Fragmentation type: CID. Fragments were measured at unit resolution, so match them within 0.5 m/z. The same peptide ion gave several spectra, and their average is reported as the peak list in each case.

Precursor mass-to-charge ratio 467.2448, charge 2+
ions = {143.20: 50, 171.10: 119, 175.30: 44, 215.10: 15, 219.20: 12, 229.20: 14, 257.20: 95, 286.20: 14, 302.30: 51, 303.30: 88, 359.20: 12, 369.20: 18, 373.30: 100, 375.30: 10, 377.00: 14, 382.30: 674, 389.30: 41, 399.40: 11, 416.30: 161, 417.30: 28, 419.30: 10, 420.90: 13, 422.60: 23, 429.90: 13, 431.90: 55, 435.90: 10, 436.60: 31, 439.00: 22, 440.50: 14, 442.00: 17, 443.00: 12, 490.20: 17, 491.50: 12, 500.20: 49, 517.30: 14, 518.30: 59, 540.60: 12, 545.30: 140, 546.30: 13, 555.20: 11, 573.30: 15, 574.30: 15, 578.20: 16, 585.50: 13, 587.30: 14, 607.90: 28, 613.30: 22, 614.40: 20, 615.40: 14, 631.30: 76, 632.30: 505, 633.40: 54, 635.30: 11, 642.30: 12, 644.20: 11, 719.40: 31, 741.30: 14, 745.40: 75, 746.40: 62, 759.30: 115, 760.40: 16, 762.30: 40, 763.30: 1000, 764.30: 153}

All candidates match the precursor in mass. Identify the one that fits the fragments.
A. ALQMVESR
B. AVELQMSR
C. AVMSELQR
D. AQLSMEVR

The answer is C. Matched b and y ion counts: 5 for A, 6 for B, 14 for C and 3 for D.

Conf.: very strong, 99%
Peaks accounted for:
a2 143.20
b2 171.10
y1 175.30
b3 302.30
y2 303.30
y6-H2O 2+ 373.30
y6 2+ 382.30
b4 389.30
y3 416.30
y3 13C 417.30
y7 2+ 431.90
b5-H2O 500.20
b5 518.30
y4 545.30
y4 13C 546.30
b6-H2O 613.30
b6 631.30
y5 632.30
y5 13C 633.40
y6-H2O 745.40
b7 759.30
b7 13C 760.40
y6 763.30
y6 13C 764.30